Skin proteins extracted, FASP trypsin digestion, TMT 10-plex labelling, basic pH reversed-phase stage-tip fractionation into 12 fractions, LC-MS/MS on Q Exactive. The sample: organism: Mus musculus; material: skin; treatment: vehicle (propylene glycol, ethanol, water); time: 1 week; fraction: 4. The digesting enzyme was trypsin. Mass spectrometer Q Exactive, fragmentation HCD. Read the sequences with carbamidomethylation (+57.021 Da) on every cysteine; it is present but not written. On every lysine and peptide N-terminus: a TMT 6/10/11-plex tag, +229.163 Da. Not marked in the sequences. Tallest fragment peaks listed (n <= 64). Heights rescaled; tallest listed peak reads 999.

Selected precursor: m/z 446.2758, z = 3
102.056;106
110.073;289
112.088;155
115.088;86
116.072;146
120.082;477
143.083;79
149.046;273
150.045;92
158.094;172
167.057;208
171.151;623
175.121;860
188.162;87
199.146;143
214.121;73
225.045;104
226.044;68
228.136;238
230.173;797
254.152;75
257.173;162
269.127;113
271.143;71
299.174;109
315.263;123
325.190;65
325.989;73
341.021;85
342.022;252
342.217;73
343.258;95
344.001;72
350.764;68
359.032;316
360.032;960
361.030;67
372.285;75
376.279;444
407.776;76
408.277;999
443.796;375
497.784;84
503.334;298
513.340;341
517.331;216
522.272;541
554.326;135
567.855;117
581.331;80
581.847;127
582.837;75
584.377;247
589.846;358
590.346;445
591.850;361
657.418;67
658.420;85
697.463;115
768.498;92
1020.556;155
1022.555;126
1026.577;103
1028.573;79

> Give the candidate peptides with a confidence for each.
IKDAFER, 99%

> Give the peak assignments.
- E immonium, 102.056
- R-NH3 immonium, 112.088
- F immonium, 120.082
- y1-NH3, 158.094
- y1, 175.121
- tag ion, 230.173
- a1, 315.263
- b1, 343.258
- b2²⁺, 350.764
- b3²⁺, 408.277
- b4²⁺, 443.796
- y6²⁺, 497.784
- b5²⁺, 517.331
- y4, 522.272